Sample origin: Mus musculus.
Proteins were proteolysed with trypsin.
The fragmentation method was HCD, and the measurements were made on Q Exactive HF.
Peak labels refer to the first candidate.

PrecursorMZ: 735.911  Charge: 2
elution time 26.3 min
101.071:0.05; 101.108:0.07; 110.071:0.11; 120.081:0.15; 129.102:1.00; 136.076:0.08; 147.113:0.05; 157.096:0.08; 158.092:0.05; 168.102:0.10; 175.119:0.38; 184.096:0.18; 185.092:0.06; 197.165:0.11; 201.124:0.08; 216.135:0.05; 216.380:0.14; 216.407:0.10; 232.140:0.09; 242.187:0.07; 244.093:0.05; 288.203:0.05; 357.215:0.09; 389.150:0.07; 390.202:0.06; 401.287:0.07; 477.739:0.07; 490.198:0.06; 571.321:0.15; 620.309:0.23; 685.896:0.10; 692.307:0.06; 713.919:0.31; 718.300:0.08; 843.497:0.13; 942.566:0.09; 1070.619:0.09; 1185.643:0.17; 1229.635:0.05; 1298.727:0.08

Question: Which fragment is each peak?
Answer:
  175.119 y1
  288.203 y2
  401.287 y3
  1229.635 y9
  242.187 b2
  357.215 b3
  158.092 y1-NH3
  101.108 a1
  101.071 imm(Q)

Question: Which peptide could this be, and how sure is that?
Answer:
1. KLDQVEK[Succinyl]ELLR (confidence 99%)

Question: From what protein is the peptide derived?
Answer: ATP synthase peripheral stalk subunit OSCP, mitochondrial (Atp5po, Q9DB20), residues 54 to 64.